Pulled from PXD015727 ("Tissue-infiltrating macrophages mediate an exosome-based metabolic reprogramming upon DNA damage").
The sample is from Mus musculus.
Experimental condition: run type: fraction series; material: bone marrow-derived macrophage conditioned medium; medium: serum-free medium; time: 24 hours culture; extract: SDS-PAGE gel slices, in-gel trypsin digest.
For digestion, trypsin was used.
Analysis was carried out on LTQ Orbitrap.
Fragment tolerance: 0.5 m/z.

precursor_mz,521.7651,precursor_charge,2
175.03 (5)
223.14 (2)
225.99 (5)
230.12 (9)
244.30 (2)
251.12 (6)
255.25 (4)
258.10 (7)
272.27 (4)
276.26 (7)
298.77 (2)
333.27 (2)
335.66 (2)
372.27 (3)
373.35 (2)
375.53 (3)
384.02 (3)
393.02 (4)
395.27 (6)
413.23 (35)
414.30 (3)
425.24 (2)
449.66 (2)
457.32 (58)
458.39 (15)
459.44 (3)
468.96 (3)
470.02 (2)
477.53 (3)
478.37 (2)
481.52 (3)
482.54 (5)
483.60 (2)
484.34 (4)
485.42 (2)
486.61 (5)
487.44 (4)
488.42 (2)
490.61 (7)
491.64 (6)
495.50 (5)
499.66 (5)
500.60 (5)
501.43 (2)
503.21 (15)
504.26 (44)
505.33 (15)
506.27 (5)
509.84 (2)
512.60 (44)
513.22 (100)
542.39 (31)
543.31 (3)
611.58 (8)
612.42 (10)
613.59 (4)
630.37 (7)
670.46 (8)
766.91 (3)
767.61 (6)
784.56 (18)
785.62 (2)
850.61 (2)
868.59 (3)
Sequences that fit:
  (pyro)-QFNKEHTR - 0.95
Theoretical neutral mass: 1041.4992 Da
Backbone bonds with an ion: 6 of 7
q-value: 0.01
Precursor neutral mass: 1041.516 Da
Annotated peaks:
  276.26 y2+
  395.27 y3-H2O+
  413.23 y3+
  414.30 y3+ iso1
  457.32 y7-H2O++
  484.34 b4-NH3+
  513.22 prec-H2O++
  542.39 y4+
  543.31 y4+ iso1
  612.42 b5-H2O+
  613.59 b5-H2O+ iso1
  630.37 b5+
  670.46 y5+
  784.56 y6+
  785.62 y6+ iso1
  868.59 b7+